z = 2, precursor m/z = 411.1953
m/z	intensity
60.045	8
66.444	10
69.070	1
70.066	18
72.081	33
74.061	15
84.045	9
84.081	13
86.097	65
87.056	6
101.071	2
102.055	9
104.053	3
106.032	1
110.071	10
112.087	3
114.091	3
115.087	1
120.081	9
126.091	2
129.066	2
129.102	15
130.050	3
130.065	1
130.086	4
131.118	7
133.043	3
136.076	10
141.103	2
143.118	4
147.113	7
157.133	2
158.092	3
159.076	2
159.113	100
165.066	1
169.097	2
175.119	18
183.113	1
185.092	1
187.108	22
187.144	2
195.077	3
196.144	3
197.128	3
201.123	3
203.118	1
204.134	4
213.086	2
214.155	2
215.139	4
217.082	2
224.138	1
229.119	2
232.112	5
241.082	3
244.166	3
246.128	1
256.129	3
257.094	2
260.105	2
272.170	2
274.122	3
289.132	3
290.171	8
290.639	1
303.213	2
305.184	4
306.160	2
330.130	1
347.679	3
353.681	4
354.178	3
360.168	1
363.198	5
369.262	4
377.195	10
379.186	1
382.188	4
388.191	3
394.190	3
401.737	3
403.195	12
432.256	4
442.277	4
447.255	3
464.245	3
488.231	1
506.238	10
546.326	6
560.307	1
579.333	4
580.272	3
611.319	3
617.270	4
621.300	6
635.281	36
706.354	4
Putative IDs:
1) SVEEAMR (very strong)
Intensity explained: 42%; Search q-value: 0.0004; Precursor neutral mass: 820.376 Da; Order not shown by the fragments: S1-V2
Ion assignments: [(60.05, "a(1)"), (72.08, "V immonium"), (84.05, "E-H2O immonium"), (102.06, "E immonium"), (104.05, "M immonium"), (112.09, "R-NH3 immonium"), (158.09, "y(1)-NH3"), (159.11, "a(2)"), (169.10, "b(2)-H2O"), (175.12, "y(1)"), (187.11, "b(2)"), (289.13, "y(2)-NH3"), (306.16, "y(2)"), (330.13, "int(EEA)"), (360.17, "y(3)-NH3"), (377.20, "y(3)"), (488.23, "y(4)-H2O"), (506.24, "y(4)"), (617.27, "y(5)-H2O"), (635.28, "y(5)")]
Likely co-fragmented peptide: IC(cam)VAATGK (2+, m/z 410.22): y(1) 147.11, y(2) 204.13, b(2) 274.12, y(3) 305.18, y(5) 447.26, y(6) 546.33, y(7) 706.35

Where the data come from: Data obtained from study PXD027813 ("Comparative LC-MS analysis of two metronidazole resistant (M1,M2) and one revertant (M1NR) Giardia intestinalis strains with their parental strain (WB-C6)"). Sample: Giardia lamblia ATCC 50803. Conditions of this sample: material: trophozoite cells; medium: TYI-S-33; strain: WB-C6; genotype: parental, metronidazole sensitive. Enzyme used for proteolysis: trypsin. Precursors were fragmented using HCD; instrument: Q Exactive Plus.